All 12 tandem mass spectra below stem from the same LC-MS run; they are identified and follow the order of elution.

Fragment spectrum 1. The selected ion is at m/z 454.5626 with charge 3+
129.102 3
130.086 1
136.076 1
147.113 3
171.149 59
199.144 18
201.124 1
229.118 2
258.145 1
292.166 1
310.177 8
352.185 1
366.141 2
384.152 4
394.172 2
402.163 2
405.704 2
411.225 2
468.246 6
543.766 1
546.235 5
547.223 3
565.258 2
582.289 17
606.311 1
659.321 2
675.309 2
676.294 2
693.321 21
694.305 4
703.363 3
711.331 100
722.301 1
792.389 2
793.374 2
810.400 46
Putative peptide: MREEIPSKDEK
Estimated probability: 90%
Elemental formula: C56H96N16O21S
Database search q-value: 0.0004
Peaks accounted for:
129.102 3 y1-H2O
130.086 1 y1-NH3
136.076 1 ?
147.113 3 y1
171.149 59 ?
199.144 18 ?
201.124 1 ?
229.118 2 ?
258.145 1 y2-H2O
292.166 1 ?
310.177 8 ?
352.185 1 y6++
366.141 2 ?
384.152 4 ?
394.172 2 ?
402.163 2 ?
405.704 2 ?
411.225 2 ?
468.246 6 ?
543.766 1 b9++
546.235 5 b4
547.223 3 ?
565.258 2 ?
582.289 17 ?
606.311 1 y5
659.321 2 b5
675.309 2 ?
676.294 2 ?
693.321 21 ?
694.305 4 ?
703.363 3 y6
711.331 100 ?
722.301 1 ?
792.389 2 ?
793.374 2 ?
810.400 46 ?
Another precursor seems to contribute: VVENGTYK (2+, m/z 455.24): b2 (199.144); y2 (310.177); y3 (411.225); y4 (468.246); y5 (582.289); y6 (711.331); y7 (810.400)

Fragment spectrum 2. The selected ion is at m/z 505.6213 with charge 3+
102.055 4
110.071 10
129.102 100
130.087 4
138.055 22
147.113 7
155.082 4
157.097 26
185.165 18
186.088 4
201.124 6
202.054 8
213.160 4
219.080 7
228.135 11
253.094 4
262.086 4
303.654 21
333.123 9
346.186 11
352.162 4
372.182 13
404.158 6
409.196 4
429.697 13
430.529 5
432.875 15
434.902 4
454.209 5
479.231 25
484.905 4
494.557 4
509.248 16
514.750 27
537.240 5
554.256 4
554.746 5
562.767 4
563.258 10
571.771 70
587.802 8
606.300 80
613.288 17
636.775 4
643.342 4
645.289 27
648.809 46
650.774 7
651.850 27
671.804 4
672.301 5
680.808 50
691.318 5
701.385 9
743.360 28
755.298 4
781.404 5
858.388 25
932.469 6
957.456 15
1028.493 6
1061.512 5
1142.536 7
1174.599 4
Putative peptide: LVKLEGDEEQKVK
Estimated probability: 90%
Elemental formula: C66H115N17O23
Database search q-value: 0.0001
Peaks accounted for:
102.055 4 immonium E
110.071 10 ?
129.102 100 y1-H2O
130.087 4 y1-NH3
138.055 22 ?
147.113 7 y1
155.082 4 ?
157.097 26 ?
185.165 18 a2
186.088 4 ?
201.124 6 ?
202.054 8 ?
213.160 4 b2
219.080 7 ?
228.135 11 ?
253.094 4 ?
262.086 4 ?
303.654 21 ?
333.123 9 ?
346.186 11 ?
352.162 4 ?
372.182 13 ?
404.158 6 ?
409.196 4 ?
429.697 13 ?
430.529 5 ?
432.875 15 ?
434.902 4 y11+++
454.209 5 ?
479.231 25 ?
484.905 4 ?
494.557 4 ?
509.248 16 ?
514.750 27 ?
537.240 5 ?
554.256 4 ?
554.746 5 ?
562.767 4 ?
563.258 10 ?
571.771 70 ?
587.802 8 y10++
606.300 80 ?
613.288 17 ?
636.775 4 ?
643.342 4 y11-NH3++
645.289 27 ?
648.809 46 ?
650.774 7 ?
651.850 27 y11++
671.804 4 ?
672.301 5 ?
680.808 50 ?
691.318 5 ?
701.385 9 y12++
743.360 28 ?
755.298 4 ?
781.404 5 ?
858.388 25 ?
932.469 6 y8
957.456 15 ?
1028.493 6 ?
1061.512 5 y9
1142.536 7 ?
1174.599 4 y10
Another precursor seems to contribute: GVAM[+15.9949]NAVDHPYGGGR (3+, m/z 506.24): b2 (157.097); b3 (228.135); y4 (346.186); y5 (509.248); y6 (606.300); y7 (743.360); y8 (858.388); y9 (957.456); y10 (1028.493); y11 (1142.536)

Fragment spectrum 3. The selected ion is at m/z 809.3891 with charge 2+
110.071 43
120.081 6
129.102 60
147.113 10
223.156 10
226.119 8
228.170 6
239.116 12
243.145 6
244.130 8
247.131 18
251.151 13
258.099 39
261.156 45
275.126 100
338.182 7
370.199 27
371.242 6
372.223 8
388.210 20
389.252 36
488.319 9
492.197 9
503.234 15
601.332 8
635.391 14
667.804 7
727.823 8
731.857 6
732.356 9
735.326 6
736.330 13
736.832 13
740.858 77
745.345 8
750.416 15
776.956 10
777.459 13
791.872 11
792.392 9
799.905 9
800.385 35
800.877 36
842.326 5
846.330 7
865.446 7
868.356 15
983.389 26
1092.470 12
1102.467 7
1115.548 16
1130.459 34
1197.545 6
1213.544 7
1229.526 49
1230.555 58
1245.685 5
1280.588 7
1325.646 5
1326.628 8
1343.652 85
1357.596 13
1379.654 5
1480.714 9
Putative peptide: HHIDSYDDFVKNK
Estimated probability: 99%
Elemental formula: C72H104N20O23
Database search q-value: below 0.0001
Peaks accounted for:
110.071 43 immonium H
120.081 6 immonium F
129.102 60 y1-H2O
147.113 10 y1
223.156 10 internal HI-CO
226.119 8 ?
228.170 6 internal VK
239.116 12 ?
243.145 6 y2-H2O
244.130 8 y2-NH3
247.131 18 a2
251.151 13 internal HI
258.099 39 ?
261.156 45 y2
275.126 100 b2
338.182 7 ?
370.199 27 b3-H2O
371.242 6 y3-H2O
372.223 8 y3-NH3
388.210 20 b3
389.252 36 y3
488.319 9 y4
492.197 9 b8++
503.234 15 b4
601.332 8 ?
635.391 14 y5
667.804 7 ?
727.823 8 b12-NH3++
731.857 6 y12-H2O++
732.356 9 y12-H2O++ 13C
735.326 6 b6-H2O
736.330 13 b12++
736.832 13 b12++ 13C
740.858 77 y12++
745.345 8 ?
750.416 15 y6
776.956 10 ?
777.459 13 ?
791.872 11 ?
792.392 9 ?
799.905 9 ?
800.385 35 precursor-H2O++
800.877 36 precursor-NH3++
842.326 5 ?
846.330 7 ?
865.446 7 y7
868.356 15 b7
983.389 26 b8
1092.470 12 ?
1102.467 7 a9
1115.548 16 y9
1130.459 34 b9
1197.545 6 ?
1213.544 7 y10-NH3
1229.526 49 b10
1230.555 58 y10
1245.685 5 ?
1280.588 7 ?
1325.646 5 y11-H2O
1326.628 8 y11-NH3
1343.652 85 y11
1357.596 13 ?
1379.654 5 ?
1480.714 9 y12

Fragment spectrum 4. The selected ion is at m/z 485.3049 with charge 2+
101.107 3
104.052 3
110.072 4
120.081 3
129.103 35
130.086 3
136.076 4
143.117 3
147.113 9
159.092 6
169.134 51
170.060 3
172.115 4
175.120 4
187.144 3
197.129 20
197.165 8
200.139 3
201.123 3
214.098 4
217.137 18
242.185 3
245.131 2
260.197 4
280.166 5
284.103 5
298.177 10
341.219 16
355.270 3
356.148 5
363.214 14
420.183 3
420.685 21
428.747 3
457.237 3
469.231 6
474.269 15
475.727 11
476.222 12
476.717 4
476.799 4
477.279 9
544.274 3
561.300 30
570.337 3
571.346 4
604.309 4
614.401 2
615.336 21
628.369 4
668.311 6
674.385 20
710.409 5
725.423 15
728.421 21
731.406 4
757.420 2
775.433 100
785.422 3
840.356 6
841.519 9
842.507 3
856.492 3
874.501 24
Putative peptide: KILPEELK
Estimated probability: 90%
Elemental formula: C45H80N10O13
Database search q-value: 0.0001
Peaks accounted for:
101.107 3 a1
104.052 3 ?
110.072 4 ?
120.081 3 ?
129.103 35 y1-H2O
130.086 3 y1-NH3
136.076 4 ?
143.117 3 ?
147.113 9 y1
159.092 6 ?
169.134 51 ?
170.060 3 ?
172.115 4 ?
175.120 4 ?
187.144 3 ?
197.129 20 ?
197.165 8 ?
200.139 3 ?
201.123 3 ?
214.098 4 ?
217.137 18 ?
242.185 3 b2
245.131 2 ?
260.197 4 y2
280.166 5 ?
284.103 5 ?
298.177 10 ?
341.219 16 ?
355.270 3 b3
356.148 5 ?
363.214 14 ?
420.183 3 ?
420.685 21 ?
428.747 3 ?
457.237 3 ?
469.231 6 ?
474.269 15 ?
475.727 11 ?
476.222 12 ?
476.717 4 ?
476.799 4 ?
477.279 9 ?
544.274 3 ?
561.300 30 ?
570.337 3 ?
571.346 4 ?
604.309 4 ?
614.401 2 ?
615.336 21 y5
628.369 4 ?
668.311 6 ?
674.385 20 ?
710.409 5 b6
725.423 15 ?
728.421 21 y6
731.406 4 ?
757.420 2 ?
775.433 100 ?
785.422 3 ?
840.356 6 ?
841.519 9 ?
842.507 3 ?
856.492 3 ?
874.501 24 ?

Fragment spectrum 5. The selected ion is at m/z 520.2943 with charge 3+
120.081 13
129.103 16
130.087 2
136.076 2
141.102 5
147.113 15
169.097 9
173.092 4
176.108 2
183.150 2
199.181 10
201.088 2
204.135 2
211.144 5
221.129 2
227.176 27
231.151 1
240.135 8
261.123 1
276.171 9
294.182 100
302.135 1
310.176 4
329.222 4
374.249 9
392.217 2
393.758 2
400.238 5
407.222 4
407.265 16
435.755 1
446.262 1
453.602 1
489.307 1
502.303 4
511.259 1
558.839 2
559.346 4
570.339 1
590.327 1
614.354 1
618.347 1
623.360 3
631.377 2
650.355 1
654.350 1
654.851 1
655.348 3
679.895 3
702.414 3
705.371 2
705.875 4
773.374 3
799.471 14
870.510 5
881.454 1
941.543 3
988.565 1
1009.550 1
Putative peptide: AEIEKSDVKLLEGK
Estimated probability: 90%
Elemental formula: C68H119N17O24
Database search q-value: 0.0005
Peaks accounted for:
120.081 13 ?
129.103 16 y1-H2O
130.087 2 y1-NH3
136.076 2 ?
141.102 5 ?
147.113 15 y1
169.097 9 ?
173.092 4 a2
176.108 2 ?
183.150 2 ?
199.181 10 ?
201.088 2 b2
204.135 2 y2
211.144 5 ?
221.129 2 ?
227.176 27 ?
231.151 1 ?
240.135 8 ?
261.123 1 ?
276.171 9 ?
294.182 100 ?
302.135 1 ?
310.176 4 ?
329.222 4 ?
374.249 9 ?
392.217 2 ?
393.758 2 y7++
400.238 5 ?
407.222 4 ?
407.265 16 ?
435.755 1 ?
446.262 1 y4
453.602 1 y12+++
489.307 1 ?
502.303 4 ?
511.259 1 ?
558.839 2 y10++
559.346 4 y5
570.339 1 ?
590.327 1 ?
614.354 1 y11-H2O++
618.347 1 ?
623.360 3 y11++
631.377 2 ?
650.355 1 ?
654.350 1 ?
654.851 1 ?
655.348 3 ?
679.895 3 y12++
702.414 3 ?
705.371 2 ?
705.875 4 ?
773.374 3 b7
799.471 14 ?
870.510 5 ?
881.454 1 ?
941.543 3 ?
988.565 1 y9
1009.550 1 ?

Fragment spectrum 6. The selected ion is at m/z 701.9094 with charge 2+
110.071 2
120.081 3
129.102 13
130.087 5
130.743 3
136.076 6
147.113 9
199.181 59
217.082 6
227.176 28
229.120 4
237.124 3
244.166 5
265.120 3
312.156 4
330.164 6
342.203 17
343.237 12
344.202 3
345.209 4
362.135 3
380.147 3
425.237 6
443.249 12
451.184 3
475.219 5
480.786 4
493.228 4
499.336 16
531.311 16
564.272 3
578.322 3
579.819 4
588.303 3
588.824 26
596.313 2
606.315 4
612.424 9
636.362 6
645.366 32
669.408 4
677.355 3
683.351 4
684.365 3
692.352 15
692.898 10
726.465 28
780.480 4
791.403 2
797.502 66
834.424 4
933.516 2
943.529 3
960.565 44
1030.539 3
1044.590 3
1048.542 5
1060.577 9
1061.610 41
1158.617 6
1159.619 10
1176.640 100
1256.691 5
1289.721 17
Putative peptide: ILDTYANIRPVK
Estimated probability: 99%
Elemental formula: C64H107N17O18
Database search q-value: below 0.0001
Peaks accounted for:
110.071 2 ?
120.081 3 ?
129.102 13 y1-H2O
130.087 5 y1-NH3
130.743 3 ?
136.076 6 immonium Y
147.113 9 y1
199.181 59 a2
217.082 6 internal DT
227.176 28 b2
229.120 4 internal LD
237.124 3 internal TY-CO
244.166 5 ?
265.120 3 internal TY
312.156 4 internal LDT-H2O
330.164 6 internal LDT
342.203 17 b3
343.237 12 y3
344.202 3 ?
345.209 4 ?
362.135 3 internal DTY-H2O
380.147 3 internal DTY
425.237 6 b4-H2O
443.249 12 b4
451.184 3 internal DTYA
475.219 5 ?
480.786 4 y8++
493.228 4 internal LDTY
499.336 16 y4
531.311 16 y9++
564.272 3 ?
578.322 3 a5
579.819 4 y10-H2O++
588.303 3 b5-H2O
588.824 26 y10++
596.313 2 ?
606.315 4 b5
612.424 9 y5
636.362 6 y11-H2O++
645.366 32 y11++
669.408 4 ?
677.355 3 b6
683.351 4 ?
684.365 3 ?
692.352 15 ?
692.898 10 precursor-H2O++
726.465 28 y6
780.480 4 y7-NH3
791.403 2 b7
797.502 66 y7
834.424 4 ?
933.516 2 ?
943.529 3 y8-NH3
960.565 44 y8
1030.539 3 ?
1044.590 3 y9-NH3
1048.542 5 ?
1060.577 9 b9
1061.610 41 y9
1158.617 6 ?
1159.619 10 y10-NH3
1176.640 100 y10
1256.691 5 b11
1289.721 17 y11

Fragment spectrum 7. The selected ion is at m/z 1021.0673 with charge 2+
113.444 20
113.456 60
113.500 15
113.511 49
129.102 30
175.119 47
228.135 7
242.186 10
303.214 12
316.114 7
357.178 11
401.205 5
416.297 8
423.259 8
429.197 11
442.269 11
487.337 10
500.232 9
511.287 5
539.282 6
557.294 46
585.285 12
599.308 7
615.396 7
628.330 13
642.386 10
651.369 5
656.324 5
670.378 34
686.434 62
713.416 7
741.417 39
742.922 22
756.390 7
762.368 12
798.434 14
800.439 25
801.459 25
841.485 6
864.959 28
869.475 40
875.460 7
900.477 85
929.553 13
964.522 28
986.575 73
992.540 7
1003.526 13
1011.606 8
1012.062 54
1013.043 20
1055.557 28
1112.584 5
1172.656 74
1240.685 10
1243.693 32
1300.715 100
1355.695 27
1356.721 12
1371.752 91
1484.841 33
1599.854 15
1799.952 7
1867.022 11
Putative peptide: IKAEDIAGAWGKDAQAIKR
Estimated probability: 99%
Elemental formula: C90H149N27O27
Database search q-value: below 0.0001
Peaks accounted for:
113.444 20 ?
113.456 60 ?
113.500 15 ?
113.511 49 ?
129.102 30 ?
175.119 47 y1
228.135 7 ?
242.186 10 b2
303.214 12 y2
316.114 7 internal AED
357.178 11 internal DIAG
401.205 5 ?
416.297 8 y3
423.259 8 ?
429.197 11 internal AEDI
442.269 11 b4
487.337 10 y4
500.232 9 ?
511.287 5 ?
539.282 6 b5-H2O
557.294 46 b5
585.285 12 ?
599.308 7 ?
615.396 7 y5
628.330 13 ?
642.386 10 a6
651.369 5 ?
656.324 5 ?
670.378 34 b6
686.434 62 y6
713.416 7 a7
741.417 39 b7
742.922 22 y14++
756.390 7 ?
762.368 12 ?
798.434 14 b8
800.439 25 y15++
801.459 25 y7
841.485 6 a9
864.959 28 y16++
869.475 40 b9
875.460 7 ?
900.477 85 y17++
929.553 13 y8
964.522 28 y18++
986.575 73 y9
992.540 7 ?
1003.526 13 ?
1011.606 8 ?
1012.062 54 precursor-H2O++
1013.043 20 ?
1055.557 28 b10
1112.584 5 b11
1172.656 74 y10
1240.685 10 b12
1243.693 32 y11
1300.715 100 y12
1355.695 27 b13
1356.721 12 ?
1371.752 91 y13
1484.841 33 y14
1599.854 15 y15
1799.952 7 y17
1867.022 11 b18

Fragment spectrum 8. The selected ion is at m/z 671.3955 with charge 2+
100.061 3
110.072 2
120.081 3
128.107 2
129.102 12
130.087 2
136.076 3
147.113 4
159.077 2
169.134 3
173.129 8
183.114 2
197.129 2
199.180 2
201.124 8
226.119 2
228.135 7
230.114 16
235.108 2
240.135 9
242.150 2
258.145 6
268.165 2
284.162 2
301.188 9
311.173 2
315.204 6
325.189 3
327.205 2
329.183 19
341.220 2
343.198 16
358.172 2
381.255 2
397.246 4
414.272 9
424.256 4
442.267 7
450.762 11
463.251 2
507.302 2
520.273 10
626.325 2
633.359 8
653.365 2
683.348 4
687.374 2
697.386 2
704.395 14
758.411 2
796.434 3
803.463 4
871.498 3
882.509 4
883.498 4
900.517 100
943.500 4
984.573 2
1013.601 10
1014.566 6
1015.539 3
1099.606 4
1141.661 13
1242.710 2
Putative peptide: VTGALPVALGNTTK
Estimated probability: 99%
Elemental formula: C59H104N16O19
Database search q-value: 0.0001
Peaks accounted for:
100.061 3 ?
110.072 2 ?
120.081 3 ?
128.107 2 ?
129.102 12 y1-H2O
130.087 2 y1-NH3
136.076 3 ?
147.113 4 y1
159.077 2 internal TG
169.134 3 internal PV-CO
173.129 8 a2
183.114 2 b2-H2O
197.129 2 internal PV
199.180 2 ?
201.124 8 b2
226.119 2 ?
228.135 7 ?
230.114 16 internal TGA
235.108 2 ?
240.135 9 b3-H2O
242.150 2 internal GAL
258.145 6 b3
268.165 2 internal PVA
284.162 2 ?
301.188 9 a4
311.173 2 b4-H2O
315.204 6 ?
325.189 3 ?
327.205 2 ?
329.183 19 b4
341.220 2 internal VALG
343.198 16 internal TGAL
358.172 2 ?
381.255 2 ?
397.246 4 ?
414.272 9 a5
424.256 4 b5-H2O
442.267 7 b5
450.762 11 y9++
463.251 2 y4
507.302 2 y10++
520.273 10 y5
626.325 2 ?
633.359 8 y6
653.365 2 ?
683.348 4 ?
687.374 2 y7-NH3
697.386 2 ?
704.395 14 y7
758.411 2 ?
796.434 3 ?
803.463 4 y8
871.498 3 ?
882.509 4 y9-H2O
883.498 4 y9-NH3
900.517 100 y9
943.500 4 ?
984.573 2 ?
1013.601 10 y10
1014.566 6 ?
1015.539 3 ?
1099.606 4 ?
1141.661 13 y12
1242.710 2 y13
Another precursor seems to contribute: NKDIIATYYIK (2+, m/z 671.38): b3 (358.172); y6 (758.411); y7 (871.498); y8 (984.573); y9 (1099.606)

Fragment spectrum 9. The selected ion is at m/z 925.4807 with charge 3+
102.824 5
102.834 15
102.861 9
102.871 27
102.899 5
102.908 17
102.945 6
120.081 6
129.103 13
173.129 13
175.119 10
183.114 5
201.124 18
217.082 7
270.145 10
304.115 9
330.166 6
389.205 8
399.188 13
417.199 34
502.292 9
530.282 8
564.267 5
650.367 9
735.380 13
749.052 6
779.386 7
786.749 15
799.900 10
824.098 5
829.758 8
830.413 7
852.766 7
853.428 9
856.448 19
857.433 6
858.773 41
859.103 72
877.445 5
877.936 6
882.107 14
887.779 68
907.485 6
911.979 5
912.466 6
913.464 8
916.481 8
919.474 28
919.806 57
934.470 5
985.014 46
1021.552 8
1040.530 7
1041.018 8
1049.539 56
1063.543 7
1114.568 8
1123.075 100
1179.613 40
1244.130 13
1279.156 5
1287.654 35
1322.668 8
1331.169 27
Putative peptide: ISSELFEKEIERYENKENITFR
Estimated probability: 99%
Elemental formula: C123H192N32O41
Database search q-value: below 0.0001
Peaks accounted for:
102.824 5 ?
102.834 15 ?
102.861 9 ?
102.871 27 ?
102.899 5 ?
102.908 17 ?
102.945 6 ?
120.081 6 immonium F
129.103 13 ?
173.129 13 a2
175.119 10 y1
183.114 5 b2-H2O
201.124 18 b2
217.082 7 internal SE
270.145 10 b3-H2O
304.115 9 internal SSE
330.166 6 internal SEL
389.205 8 a4
399.188 13 b4-H2O
417.199 34 b4
502.292 9 a5
530.282 8 b5
564.267 5 ?
650.367 9 y5
735.380 13 y11++
749.052 6 ?
779.386 7 ?
786.749 15 ?
799.900 10 y12++
824.098 5 ?
829.758 8 y19+++
830.413 7 ?
852.766 7 ?
853.428 9 ?
856.448 19 y13++
857.433 6 ?
858.773 41 y20+++
859.103 72 y20+++ 13C
877.445 5 b14++
877.936 6 ?
882.107 14 ?
887.779 68 y21+++
907.485 6 y7
911.979 5 ?
912.466 6 y14-NH3++
913.464 8 ?
916.481 8 b8-H2O
919.474 28 precursor-H2O+++
919.806 57 precursor-NH3+++
934.470 5 b8
985.014 46 y15++
1021.552 8 y8
1040.530 7 y16-H2O++
1041.018 8 y16-NH3++
1049.539 56 y16++
1063.543 7 b9
1114.568 8 y17-NH3++
1123.075 100 y17++
1179.613 40 y18++
1244.130 13 y19++
1279.156 5 y20-NH3++
1287.654 35 y20++
1322.668 8 y21-NH3++
1331.169 27 y21++

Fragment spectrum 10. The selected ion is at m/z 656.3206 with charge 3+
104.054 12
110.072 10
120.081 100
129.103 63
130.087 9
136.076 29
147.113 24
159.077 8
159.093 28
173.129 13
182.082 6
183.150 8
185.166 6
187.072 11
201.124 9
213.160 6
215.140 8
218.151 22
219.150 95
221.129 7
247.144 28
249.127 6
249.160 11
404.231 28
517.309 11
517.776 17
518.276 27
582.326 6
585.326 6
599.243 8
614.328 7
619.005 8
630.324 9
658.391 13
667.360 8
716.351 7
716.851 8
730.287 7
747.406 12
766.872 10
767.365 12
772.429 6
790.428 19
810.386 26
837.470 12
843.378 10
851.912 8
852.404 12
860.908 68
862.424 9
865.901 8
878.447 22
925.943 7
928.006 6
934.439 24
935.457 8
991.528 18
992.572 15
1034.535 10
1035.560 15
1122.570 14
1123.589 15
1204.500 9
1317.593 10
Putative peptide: VFTSTGDHMIMTEIWAK
Estimated probability: 99%
Elemental formula: C88H135N21O26S2
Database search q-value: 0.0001
Peaks accounted for:
104.054 12 immonium M
110.072 10 immonium H
120.081 100 immonium F
129.103 63 y1-H2O
130.087 9 y1-NH3
136.076 29 ?
147.113 24 y1
159.077 8 internal TG
159.093 28 immonium W
173.129 13 ?
182.082 6 ?
183.150 8 ?
185.166 6 ?
187.072 11 ?
201.124 9 y2-NH3
213.160 6 ?
215.140 8 ?
218.151 22 y2
219.150 95 a2
221.129 7 internal FT-CO
247.144 28 b2
249.127 6 internal FT
249.160 11 ?
404.231 28 y3
517.309 11 y4
517.776 17 ?
518.276 27 ?
582.326 6 ?
585.326 6 ?
599.243 8 ?
614.328 7 ?
619.005 8 ?
630.324 9 y10++
658.391 13 ?
667.360 8 ?
716.351 7 y12++
716.851 8 y12++ 13C
730.287 7 ?
747.406 12 y6
766.872 10 y13++
767.365 12 ?
772.429 6 ?
790.428 19 ?
810.386 26 y14++
837.470 12 ?
843.378 10 ?
851.912 8 y15-H2O++
852.404 12 y15-NH3++
860.908 68 y15++
862.424 9 ?
865.901 8 ?
878.447 22 y7
925.943 7 ?
928.006 6 ?
934.439 24 y16++
935.457 8 ?
991.528 18 y8
992.572 15 ?
1034.535 10 ?
1035.560 15 ?
1122.570 14 y9
1123.589 15 ?
1204.500 9 ?
1317.593 10 ?

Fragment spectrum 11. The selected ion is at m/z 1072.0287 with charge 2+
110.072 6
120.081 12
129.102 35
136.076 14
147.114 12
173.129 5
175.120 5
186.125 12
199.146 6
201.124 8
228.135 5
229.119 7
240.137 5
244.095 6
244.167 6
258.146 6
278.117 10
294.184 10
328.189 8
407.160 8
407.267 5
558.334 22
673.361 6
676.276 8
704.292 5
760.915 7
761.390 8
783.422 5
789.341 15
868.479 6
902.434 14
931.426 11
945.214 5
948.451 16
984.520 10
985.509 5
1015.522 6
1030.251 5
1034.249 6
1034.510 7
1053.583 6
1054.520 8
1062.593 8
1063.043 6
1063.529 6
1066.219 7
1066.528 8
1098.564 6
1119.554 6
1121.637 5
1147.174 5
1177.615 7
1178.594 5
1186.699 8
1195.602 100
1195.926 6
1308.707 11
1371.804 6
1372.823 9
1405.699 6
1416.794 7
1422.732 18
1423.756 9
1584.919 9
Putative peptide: YNENTVNIPNGYDEIIFK
Estimated probability: 99%
Elemental formula: C97H143N23O32
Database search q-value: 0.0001
Peaks accounted for:
110.072 6 ?
120.081 12 immonium F
129.102 35 y1-H2O
136.076 14 immonium Y
147.114 12 y1
173.129 5 internal TV-CO
175.120 5 ?
186.125 12 ?
199.146 6 ?
201.124 8 internal TV
228.135 5 internal NI
229.119 7 ?
240.137 5 ?
244.095 6 internal NE
244.167 6 ?
258.146 6 ?
278.117 10 b2
294.184 10 y2
328.189 8 ?
407.160 8 b3
407.267 5 y3
558.334 22 ?
673.361 6 ?
676.276 8 ?
704.292 5 b6-NH3
760.915 7 ?
761.390 8 y13++
783.422 5 ?
789.341 15 ?
868.479 6 ?
902.434 14 ?
931.426 11 b8-NH3
945.214 5 ?
948.451 16 b8
984.520 10 y8
985.509 5 ?
1015.522 6 ?
1030.251 5 ?
1034.249 6 ?
1034.510 7 ?
1053.583 6 ?
1054.520 8 ?
1062.593 8 ?
1063.043 6 precursor-H2O++
1063.529 6 precursor-NH3++
1066.219 7 ?
1066.528 8 ?
1098.564 6 y9
1119.554 6 ?
1121.637 5 ?
1147.174 5 ?
1177.615 7 y10-H2O
1178.594 5 y10-NH3
1186.699 8 ?
1195.602 100 y10
1195.926 6 ?
1308.707 11 y11
1371.804 6 ?
1372.823 9 ?
1405.699 6 y12-NH3
1416.794 7 ?
1422.732 18 y12
1423.756 9 ?
1584.919 9 ?

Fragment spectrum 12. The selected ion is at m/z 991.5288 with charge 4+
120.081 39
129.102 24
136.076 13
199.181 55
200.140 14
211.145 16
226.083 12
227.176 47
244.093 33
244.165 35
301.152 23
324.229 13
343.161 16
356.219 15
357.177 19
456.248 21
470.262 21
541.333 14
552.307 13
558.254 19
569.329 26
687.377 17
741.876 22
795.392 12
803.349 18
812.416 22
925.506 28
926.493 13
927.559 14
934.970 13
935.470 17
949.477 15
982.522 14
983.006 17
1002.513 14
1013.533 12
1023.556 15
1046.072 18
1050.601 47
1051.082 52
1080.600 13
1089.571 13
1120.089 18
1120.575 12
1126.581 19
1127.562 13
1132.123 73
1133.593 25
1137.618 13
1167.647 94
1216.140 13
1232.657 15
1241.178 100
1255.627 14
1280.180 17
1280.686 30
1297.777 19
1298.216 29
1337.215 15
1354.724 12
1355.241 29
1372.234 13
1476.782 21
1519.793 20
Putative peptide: ILENVENISNENLFAYDMNENEKTIVKLLSKLPK
Estimated probability: 90%
Elemental formula: C176H288N44O57S
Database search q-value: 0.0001
Peaks accounted for:
120.081 39 immonium F
129.102 24 y1-H2O
136.076 13 immonium Y
199.181 55 a2
200.140 14 ?
211.145 16 internal LP
226.083 12 internal EN-H2O
227.176 47 b2
244.093 33 internal EN
244.165 35 y2
301.152 23 ?
324.229 13 ?
343.161 16 internal ENV
356.219 15 b3
357.177 19 internal LEN
456.248 21 internal LENV
470.262 21 b4
541.333 14 a5
552.307 13 b5-NH3
558.254 19 ?
569.329 26 b5
687.377 17 ?
741.876 22 ?
795.392 12 b7-NH3
803.349 18 ?
812.416 22 b7
925.506 28 b8
926.493 13 ?
927.559 14 y16++
934.970 13 ?
935.470 17 ?
949.477 15 ?
982.522 14 ?
983.006 17 ?
1002.513 14 ?
1013.533 12 y26+++
1023.556 15 ?
1046.072 18 ?
1050.601 47 y18++
1051.082 52 ?
1080.600 13 ?
1089.571 13 ?
1120.089 18 ?
1120.575 12 ?
1126.581 19 b10
1127.562 13 ?
1132.123 73 y19++
1133.593 25 ?
1137.618 13 ?
1167.647 94 y20++
1216.140 13 ?
1232.657 15 y21-NH3++
1241.178 100 y21++
1255.627 14 b11
1280.180 17 ?
1280.686 30 ?
1297.777 19 ?
1298.216 29 ?
1337.215 15 ?
1354.724 12 y23++
1355.241 29 ?
1372.234 13 ?
1476.782 21 ?
1519.793 20 y26++

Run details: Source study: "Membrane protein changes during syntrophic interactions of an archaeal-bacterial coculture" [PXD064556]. Species listed for the study: Nitratidesulfovibrio vulgaris str. Hildenborough and Methanococcus maripaludis S2. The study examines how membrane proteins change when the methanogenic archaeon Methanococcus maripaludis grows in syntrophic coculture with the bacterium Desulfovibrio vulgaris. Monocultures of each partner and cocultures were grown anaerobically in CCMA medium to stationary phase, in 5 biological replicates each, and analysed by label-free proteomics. Experimental condition: treatment: monoculture; material: whole cells; medium: CCMA medium, anaerobic, 37 °C; time: stationary phase. For digestion, trypsin was used. For these measurements the instrument was Orbitrap Exploris 480 and fragmentation was done by HCD.